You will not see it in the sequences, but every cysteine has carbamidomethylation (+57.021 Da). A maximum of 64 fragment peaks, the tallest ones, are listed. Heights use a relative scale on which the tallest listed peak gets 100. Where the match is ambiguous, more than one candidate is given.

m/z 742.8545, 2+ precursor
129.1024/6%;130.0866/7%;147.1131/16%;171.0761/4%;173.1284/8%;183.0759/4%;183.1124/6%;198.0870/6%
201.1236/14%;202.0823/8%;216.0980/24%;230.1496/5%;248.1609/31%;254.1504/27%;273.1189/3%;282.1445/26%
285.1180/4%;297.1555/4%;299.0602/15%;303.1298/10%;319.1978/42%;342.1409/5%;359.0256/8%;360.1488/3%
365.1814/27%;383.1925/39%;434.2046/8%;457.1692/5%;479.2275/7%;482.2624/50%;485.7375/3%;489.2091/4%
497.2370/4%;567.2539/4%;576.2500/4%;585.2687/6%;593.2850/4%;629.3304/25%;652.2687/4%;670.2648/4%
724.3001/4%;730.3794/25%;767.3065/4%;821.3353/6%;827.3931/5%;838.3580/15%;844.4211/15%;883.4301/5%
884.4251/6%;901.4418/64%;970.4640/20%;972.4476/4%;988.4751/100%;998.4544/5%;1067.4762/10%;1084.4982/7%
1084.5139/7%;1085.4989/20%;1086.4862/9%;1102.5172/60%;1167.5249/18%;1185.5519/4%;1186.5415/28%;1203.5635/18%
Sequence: (pyro)-QAVTNSGNTFYATK - 0.99
Formula: C65H97N17O23 | Monoisotopic mass: 1483.6943 Da | Explained intensity: 83% | Backbone bonds with an ion: 12 of 13 | Stretches of unproven order: Q1-A2
Ion assignments: y1-18 = 129.1024, y1-17 = 130.0866, y1 = 147.1131, VT-28 internal = 173.1284, b2 = 183.0759, VT-18 internal = 183.1124, TN-18 internal = 198.0870, VT internal = 201.1236, NS internal = 202.0823, TN internal = 216.0980, y2-18 = 230.1496, y2 = 248.1609, a3 = 254.1504, GNT internal = 273.1189, b3 = 282.1445, TNS-18 internal = 285.1180, TNS internal = 303.1298, y3 = 319.1978, TNSG internal = 360.1488, b4-18 = 365.1814, b4 = 383.1925, b5-18 = 479.2275, y4 = 482.2624, y9-18^2 = 485.7375, b5 = 497.2370, y11-18^2 = 593.2850, y5 = 629.3304, y6 = 730.3794, y7-17 = 827.3931, y7 = 844.4211, y8-18 = 883.4301, y8 = 901.4418, y9-18 = 970.4640, y9 = 988.4751, y10-18 = 1084.4982, y10-17 = 1085.4989, y10 = 1102.5172, y11-18 = 1185.5519, y11-17 = 1186.5415, y11 = 1203.5635

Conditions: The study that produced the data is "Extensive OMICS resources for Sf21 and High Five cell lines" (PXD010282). The study's record names Spodoptera frugiperda and Trichoplusia ni. Protease used: trypsin. Note that fragments of known charge are reported as if singly charged.